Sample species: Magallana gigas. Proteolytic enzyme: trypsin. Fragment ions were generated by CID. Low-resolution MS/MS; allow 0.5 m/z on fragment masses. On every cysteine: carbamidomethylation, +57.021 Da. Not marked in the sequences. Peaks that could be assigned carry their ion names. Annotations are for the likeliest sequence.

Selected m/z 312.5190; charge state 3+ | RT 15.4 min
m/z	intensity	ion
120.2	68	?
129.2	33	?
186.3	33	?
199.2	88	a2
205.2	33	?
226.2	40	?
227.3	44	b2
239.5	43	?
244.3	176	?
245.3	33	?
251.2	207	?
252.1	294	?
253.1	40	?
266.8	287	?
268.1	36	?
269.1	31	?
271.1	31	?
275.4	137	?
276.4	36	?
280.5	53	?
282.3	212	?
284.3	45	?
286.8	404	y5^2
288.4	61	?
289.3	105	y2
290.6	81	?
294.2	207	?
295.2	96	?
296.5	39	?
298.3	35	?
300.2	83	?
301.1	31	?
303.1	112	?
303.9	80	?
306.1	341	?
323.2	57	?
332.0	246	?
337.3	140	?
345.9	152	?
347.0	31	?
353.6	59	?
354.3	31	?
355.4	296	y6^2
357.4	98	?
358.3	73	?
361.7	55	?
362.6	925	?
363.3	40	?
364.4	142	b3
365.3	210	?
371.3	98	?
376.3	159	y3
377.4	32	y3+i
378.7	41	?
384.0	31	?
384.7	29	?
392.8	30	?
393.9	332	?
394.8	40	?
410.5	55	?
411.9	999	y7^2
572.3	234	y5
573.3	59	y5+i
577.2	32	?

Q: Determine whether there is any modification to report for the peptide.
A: Nope.

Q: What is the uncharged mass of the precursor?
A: 934.535 Da = 3 × (m/z − 1.00728).

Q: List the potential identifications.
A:
1. LLHPVSNR (confidence 95%)